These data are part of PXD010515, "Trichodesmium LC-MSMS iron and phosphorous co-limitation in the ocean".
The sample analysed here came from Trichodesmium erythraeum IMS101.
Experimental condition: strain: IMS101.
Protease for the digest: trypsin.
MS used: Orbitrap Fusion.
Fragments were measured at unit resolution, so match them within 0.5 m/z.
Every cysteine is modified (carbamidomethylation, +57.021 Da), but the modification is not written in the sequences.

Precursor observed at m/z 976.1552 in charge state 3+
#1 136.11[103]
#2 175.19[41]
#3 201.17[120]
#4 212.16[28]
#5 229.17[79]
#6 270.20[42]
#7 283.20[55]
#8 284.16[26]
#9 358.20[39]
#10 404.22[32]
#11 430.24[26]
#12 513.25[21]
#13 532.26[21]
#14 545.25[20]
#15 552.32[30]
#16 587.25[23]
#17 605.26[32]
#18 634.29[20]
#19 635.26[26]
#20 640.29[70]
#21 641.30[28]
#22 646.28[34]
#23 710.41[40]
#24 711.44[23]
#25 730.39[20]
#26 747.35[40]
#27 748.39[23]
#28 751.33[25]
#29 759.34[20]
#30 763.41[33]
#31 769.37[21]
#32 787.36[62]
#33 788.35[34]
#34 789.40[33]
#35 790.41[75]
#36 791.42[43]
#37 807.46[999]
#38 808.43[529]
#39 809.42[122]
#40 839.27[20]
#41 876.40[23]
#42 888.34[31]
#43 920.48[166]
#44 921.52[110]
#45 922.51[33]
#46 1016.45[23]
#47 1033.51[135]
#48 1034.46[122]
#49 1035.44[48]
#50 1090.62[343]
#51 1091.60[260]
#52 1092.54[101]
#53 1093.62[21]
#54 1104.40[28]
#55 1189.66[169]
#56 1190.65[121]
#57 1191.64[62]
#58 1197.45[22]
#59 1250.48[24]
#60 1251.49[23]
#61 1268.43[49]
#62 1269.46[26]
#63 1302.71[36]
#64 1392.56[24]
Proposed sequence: DIEPNAFTDTNGDYAIVGLLPGTYTLR
Confidence: 0.99
Also possible: nothing close
PTMs: none; Precursor error: +1.4 ppm; Matched intensity: 75%; Backbone bonds with an ion: 15 of 26; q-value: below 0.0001; Protein match: Cna B-type (Tery_3498, Q10YT6); Protein's organism: Trichodesmium erythraeum; Order not fixed by the main ion series: D1-I2, P4-A6, D9-T10, N11-A15, G22-T23, Y24-L26
Fragment assignments: 175.19 y1, 552.32 y4, 710.41 y6, 807.46 y7, 404.22 y7²⁺, 920.48 y8, 1033.51 y9, 1090.62 y10, 1189.66 y11, 1302.71 y12, 229.17 b2, 358.20 b3, 640.29 b6, 787.36 b7, 888.34 b8, 1104.40 b10, 270.20 y2-H2O, 635.26 y5-H2O, 790.41 y7-NH3, 201.17 a2, 759.34 a7, 136.11 immonium Y, 641.30 b6 M+1, 711.44 y6 M+1, 788.35 b7 M+1, 791.42 y7-NH3 M+1, 808.43 y7 M+1, 921.52 y8 M+1, 1091.60 y10 M+1, 1190.65 y11 M+1